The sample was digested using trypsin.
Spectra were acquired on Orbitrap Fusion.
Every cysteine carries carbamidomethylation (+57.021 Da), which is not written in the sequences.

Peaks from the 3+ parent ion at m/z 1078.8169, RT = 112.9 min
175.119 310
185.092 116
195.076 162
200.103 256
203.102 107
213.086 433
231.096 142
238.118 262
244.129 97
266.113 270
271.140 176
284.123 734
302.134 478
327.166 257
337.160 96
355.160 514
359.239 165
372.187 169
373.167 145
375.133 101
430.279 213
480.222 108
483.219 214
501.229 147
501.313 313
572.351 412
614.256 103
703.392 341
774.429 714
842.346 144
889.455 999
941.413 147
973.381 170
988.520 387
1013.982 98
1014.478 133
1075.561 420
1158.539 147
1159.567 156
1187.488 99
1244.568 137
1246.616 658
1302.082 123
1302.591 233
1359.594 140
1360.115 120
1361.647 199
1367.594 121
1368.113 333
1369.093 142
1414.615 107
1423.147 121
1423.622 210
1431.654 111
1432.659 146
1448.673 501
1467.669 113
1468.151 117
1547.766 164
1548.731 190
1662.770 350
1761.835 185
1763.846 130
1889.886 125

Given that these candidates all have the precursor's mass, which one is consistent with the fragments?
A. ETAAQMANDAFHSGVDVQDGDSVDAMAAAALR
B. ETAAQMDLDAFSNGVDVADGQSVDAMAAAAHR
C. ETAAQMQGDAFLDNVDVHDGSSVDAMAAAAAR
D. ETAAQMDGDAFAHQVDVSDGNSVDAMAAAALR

ETAAQMDGDAFAHQVDVSDGNSVDAMAAAALR, candidate D. Matched b and y ion counts: 17 for A, 9 for B, 8 for C and 25 for D.

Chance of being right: 99%
Annotated peaks: 175.119 = y1+ | 200.103 = int. AQ | 203.102 = a2+ | 213.086 = b2-H2O+ | 231.096 = b2+ | 244.129 = int. TAA | 271.140 = int. AAQ | 284.123 = b3-H2O+ | 302.134 = b3+ | 337.160 = int. AHQ | 355.160 = b4-H2O+ | 359.239 = y3+ | 372.187 = int. TAAQ | 373.167 = b4+ | 375.133 = int. QMD | 430.279 = y4+ | 480.222 = int. HQVD | 483.219 = b5-H2O+ | 501.229 = b5+ | 501.313 = y5+ | 572.351 = y6+ | 614.256 = b6-H2O+ | 703.392 = y7+ | 774.429 = y8+ | 889.455 = y9+ | 988.520 = y10+ | 1013.982 = y20++ | 1014.478 = y20++ M+1 | 1075.561 = y11+ | 1158.539 = y23++ | 1244.568 = y25++ | 1246.616 = y13+ | 1302.082 = y26++ | 1302.591 = y26++ M+1 | 1361.647 = y14+ | 1431.654 = y28++ | 1448.673 = y15+ | 1662.770 = y17+ | 1761.835 = y18+ | 1889.886 = y19+